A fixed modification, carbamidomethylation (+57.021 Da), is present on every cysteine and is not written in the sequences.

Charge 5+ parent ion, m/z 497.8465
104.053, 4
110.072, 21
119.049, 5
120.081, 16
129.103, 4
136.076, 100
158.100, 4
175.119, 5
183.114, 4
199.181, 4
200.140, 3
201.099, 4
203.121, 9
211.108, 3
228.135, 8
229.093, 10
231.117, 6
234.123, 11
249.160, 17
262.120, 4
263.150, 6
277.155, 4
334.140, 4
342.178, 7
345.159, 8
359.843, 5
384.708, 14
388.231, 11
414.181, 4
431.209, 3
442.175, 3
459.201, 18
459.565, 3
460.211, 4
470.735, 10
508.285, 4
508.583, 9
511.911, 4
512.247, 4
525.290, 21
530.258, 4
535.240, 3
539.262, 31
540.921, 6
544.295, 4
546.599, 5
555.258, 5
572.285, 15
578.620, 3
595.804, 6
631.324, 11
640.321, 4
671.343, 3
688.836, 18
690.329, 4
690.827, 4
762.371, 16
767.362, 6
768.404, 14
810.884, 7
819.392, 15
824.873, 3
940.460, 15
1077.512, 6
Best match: MVNNIYLNFDALHGDKDHGGVR
Probability correct: 99%
Also possible: none in contention
Modified residues: none | Chemical formula: C108H165N33O33S | Share of listed intensity explained: 87% | Bonds covered: 16 of 21 | Order not shown by the fragments: M1-V2, Y6-L7, G14-D15, G19-V21
Ion assignments: 104.053: imm. M, 110.072: imm. H, 120.081: imm. F, 136.076: imm. Y, 175.119: y1, 200.140: internal-NI-CO, 201.099: internal-NN-CO, 203.121: a2, 228.135: internal-NI, 229.093: internal-NN, 231.117: b2, 234.123: internal-NF-CO, 249.160: internal-IY-CO, 262.120: internal-NF, 263.150: y5 2+, 277.155: internal-IY, 334.140: internal-FDA, 342.178: internal-NNI, 345.159: b3, 359.843: y10 3+, 384.708: y7 2+, 388.231: y4, 431.209: a4, 442.175: b4-NH3, 459.201: b4, 459.565: y13 3+, 470.735: y9 2+, 508.583: y14 3+, 525.290: y5, 530.258: y10-H2O 2+, 539.262: y10 2+, 544.295: a5, 546.599: y15 3+, 555.258: b5-NH3, 572.285: b5, 595.804: y11 2+, 631.324: y12 2+, 640.321: y6, 688.836: y13 2+, 762.371: y14 2+, 768.404: y7, 810.884: y15-NH3 2+, 819.392: y15 2+, 940.460: y9, 1077.512: y10

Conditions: The sample was digested using trypsin. Instrument: Q Exactive.